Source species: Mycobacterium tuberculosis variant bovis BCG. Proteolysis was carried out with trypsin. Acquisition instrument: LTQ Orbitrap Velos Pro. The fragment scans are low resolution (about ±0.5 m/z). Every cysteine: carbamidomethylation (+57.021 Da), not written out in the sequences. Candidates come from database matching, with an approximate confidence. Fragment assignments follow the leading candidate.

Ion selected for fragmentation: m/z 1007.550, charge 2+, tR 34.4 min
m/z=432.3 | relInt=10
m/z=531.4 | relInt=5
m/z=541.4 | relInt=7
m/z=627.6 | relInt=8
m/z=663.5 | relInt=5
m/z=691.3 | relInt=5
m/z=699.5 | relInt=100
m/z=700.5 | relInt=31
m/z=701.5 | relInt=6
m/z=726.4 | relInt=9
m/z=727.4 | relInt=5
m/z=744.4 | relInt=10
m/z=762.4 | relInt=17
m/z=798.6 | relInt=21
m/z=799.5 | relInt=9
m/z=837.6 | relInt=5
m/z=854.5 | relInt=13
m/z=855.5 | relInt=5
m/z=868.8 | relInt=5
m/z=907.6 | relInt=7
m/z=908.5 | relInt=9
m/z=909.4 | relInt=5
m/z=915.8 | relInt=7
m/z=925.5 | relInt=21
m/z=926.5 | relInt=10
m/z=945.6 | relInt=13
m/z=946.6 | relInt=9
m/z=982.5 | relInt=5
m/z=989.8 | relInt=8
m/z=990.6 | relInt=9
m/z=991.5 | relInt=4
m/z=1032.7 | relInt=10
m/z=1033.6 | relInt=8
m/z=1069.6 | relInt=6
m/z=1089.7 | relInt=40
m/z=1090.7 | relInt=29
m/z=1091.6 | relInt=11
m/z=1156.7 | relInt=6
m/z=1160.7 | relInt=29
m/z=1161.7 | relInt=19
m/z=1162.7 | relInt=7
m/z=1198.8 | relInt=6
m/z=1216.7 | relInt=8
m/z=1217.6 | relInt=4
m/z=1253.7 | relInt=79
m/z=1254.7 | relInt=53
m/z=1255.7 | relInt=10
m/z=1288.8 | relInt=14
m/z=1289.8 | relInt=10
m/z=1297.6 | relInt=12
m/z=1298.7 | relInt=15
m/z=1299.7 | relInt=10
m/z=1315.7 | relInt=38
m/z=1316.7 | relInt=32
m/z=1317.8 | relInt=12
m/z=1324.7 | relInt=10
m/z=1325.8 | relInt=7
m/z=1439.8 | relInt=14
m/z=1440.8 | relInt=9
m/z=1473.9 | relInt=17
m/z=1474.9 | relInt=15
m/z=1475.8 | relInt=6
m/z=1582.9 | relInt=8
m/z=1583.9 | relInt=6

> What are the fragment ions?
432.3 y4
531.4 y5
699.5 y7
798.6 y8
945.6 y9
1032.7 y10
1089.7 y11
1160.7 y12
1288.8 y13
1473.9 y15
915.8 y18^2
541.4 b5
726.4 b7
854.5 b8
925.5 b9
982.5 b10
1069.6 b11
1216.7 b12
1315.7 b13
1582.9 b16
907.6 b9-H2O
908.5 b9-NH3
1198.8 b12-H2O
1297.6 b13-H2O
1298.7 b13-NH3
700.5 y7 isotope
727.4 b7 isotope
799.5 y8 isotope
855.5 b8 isotope
909.4 b9-NH3 isotope
926.5 b9 isotope
946.6 y9 isotope
1033.6 y10 isotope
1090.7 y11 isotope
1161.7 y12 isotope
1217.6 b12 isotope
1289.8 y13 isotope
1299.7 b13-NH3 isotope
1316.7 b13 isotope
1474.9 y15 isotope
1583.9 b16 isotope

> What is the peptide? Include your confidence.
LADQLGQQAGSFVPAVTAIK
Posterior probability: 99%

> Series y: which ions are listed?
y4, y5, y7, y8, y9, y10, y11, y12, y13, y15 and y18.

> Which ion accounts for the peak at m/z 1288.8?
That peak, m/z 1288.8, is y13: the last 13 residues (QAGSFVPAVTAIK), charge 1+.

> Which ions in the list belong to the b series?
b5, b7, b8, b9, b10, b11, b12, b13 and b16.

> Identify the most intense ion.
At m/z 699.5 the ion is y7, which denotes the last 7 residues (PAVTAIK), charge 1+.